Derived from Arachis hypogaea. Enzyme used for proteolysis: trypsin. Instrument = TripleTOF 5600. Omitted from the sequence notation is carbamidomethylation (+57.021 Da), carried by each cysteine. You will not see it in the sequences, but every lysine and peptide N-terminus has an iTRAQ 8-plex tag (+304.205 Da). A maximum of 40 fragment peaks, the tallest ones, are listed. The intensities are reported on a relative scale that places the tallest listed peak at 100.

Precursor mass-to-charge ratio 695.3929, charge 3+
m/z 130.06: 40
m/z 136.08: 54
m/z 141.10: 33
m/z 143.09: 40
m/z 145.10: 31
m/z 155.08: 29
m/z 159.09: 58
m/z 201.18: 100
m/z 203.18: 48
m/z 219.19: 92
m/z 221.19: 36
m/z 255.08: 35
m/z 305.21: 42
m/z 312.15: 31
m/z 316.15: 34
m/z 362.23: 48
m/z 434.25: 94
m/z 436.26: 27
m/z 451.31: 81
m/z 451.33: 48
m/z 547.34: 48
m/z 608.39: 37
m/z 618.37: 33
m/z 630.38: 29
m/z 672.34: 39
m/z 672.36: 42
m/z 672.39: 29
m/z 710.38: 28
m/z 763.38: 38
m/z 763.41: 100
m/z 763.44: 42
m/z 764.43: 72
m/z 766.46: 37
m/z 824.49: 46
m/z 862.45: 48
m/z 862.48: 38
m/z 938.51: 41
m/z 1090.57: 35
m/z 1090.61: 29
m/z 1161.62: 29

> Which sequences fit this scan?
EITDVLDAVGNTTK
Chance of being right: 0.99

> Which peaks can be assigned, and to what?
internal TDV: 316.15
b1: 434.25
y1: 451.31
b2: 547.34
b3-H2O: 630.38
y11-NH3++: 710.38
b4: 763.41
y5: 824.49
b5: 862.48
b7: 1090.61
b8: 1161.62

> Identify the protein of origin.
H(+)-exporting diphosphatase (Ahy_B04g068923, A0A444ZB15), residues 650 to 663.

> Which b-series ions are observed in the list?
b1, b2, b4, b5, b7 and b8.

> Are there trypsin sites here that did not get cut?
No missed cleavages.

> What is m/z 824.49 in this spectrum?
m/z 824.49 is assigned as y5, that is, the last 5 residues (GNTTK), charge 1+.